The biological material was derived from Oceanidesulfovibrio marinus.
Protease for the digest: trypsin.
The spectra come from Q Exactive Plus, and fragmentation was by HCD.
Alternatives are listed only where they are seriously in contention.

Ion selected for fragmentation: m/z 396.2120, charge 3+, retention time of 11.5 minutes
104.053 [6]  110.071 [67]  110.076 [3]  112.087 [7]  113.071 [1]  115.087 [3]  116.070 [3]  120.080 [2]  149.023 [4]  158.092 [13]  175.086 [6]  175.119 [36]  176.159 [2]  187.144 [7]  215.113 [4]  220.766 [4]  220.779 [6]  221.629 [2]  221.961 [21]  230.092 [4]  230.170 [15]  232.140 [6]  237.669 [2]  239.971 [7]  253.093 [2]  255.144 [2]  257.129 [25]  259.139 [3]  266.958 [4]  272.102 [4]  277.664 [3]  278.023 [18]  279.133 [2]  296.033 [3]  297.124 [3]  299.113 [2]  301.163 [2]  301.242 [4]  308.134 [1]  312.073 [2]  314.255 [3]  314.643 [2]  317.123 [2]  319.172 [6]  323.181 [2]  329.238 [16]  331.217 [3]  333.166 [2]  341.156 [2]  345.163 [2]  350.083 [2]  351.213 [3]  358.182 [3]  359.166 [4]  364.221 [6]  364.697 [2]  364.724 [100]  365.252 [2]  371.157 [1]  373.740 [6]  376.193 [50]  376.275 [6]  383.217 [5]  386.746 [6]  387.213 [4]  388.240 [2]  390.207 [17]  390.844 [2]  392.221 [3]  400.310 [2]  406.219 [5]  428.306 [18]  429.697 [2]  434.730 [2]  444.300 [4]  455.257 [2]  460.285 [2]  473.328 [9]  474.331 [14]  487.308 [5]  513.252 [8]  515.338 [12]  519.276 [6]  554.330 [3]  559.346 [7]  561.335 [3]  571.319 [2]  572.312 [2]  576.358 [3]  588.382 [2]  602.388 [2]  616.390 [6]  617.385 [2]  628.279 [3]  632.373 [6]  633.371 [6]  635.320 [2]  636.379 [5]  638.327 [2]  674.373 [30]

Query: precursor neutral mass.
1185.614 Da; that is (m/z − 1.00728) times 3.

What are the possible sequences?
{"[TMT6plex]-VVMDHGSGR": "99%"}

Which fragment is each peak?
{"y1 +R": 175.119, "y2 +G": 232.140, "y3 +S": 319.172, "y4 +G": 376.193, "y5 +H": 513.252, "y5^2": 257.129, "y6 +D": 628.279, "y6^2": 314.643, "y8^2 +VM": 429.697, "b1 +[TMT6plex]-V": 329.238, "b2 +V": 428.306, "b3 +M": 559.346, "b4 +D": 674.373, "b5^2 +H": 406.219, "b6^2 +G": 434.730, "y1-17": 158.092, "y2-17": 215.113, "y3-18": 301.163, "y4-18": 358.182, "y4-17": 359.166, "y7-18^2": 371.157, "a1": 301.242, "a2": 400.310, "p-18^3": 390.207, "internal DH": 253.093, "imm. M": 104.053, "imm. H": 110.071, "imm. R-17": 112.087, "intact tag": 230.170}